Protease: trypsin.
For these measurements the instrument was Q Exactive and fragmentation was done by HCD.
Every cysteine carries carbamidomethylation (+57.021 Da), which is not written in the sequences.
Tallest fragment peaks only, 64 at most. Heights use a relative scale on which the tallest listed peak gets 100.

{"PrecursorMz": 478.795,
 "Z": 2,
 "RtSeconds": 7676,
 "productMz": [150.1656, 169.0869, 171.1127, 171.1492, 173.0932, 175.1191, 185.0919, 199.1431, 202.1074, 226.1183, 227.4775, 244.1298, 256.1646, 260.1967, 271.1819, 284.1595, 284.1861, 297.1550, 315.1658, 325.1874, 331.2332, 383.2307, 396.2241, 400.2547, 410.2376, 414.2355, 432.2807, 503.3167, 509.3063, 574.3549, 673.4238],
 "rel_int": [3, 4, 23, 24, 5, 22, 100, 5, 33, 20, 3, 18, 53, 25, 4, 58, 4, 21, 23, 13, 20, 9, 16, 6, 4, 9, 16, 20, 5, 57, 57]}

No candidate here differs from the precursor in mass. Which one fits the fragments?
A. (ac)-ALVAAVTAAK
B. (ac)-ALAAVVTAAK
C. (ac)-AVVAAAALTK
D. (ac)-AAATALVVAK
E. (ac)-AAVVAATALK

(E)
Matched b and y fragment ions: 0 for A, 0 for B, 4 for C, 1 for D and 9 for E.

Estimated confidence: almost certain
Peak labels:
- 171.1127: internal AV
- 171.1492: internal VV-CO
- 173.0932: internal AT
- 185.0919: b2
- 199.1431: internal VV
- 226.1183: internal AAT-H2O
- 244.1298: internal AAT
- 256.1646: a3
- 260.1967: y2
- 284.1595: b3
- 315.1658: internal AATA
- 331.2332: y3
- 383.2307: b4
- 432.2807: y4
- 503.3167: y5
- 574.3549: y6
- 673.4238: y7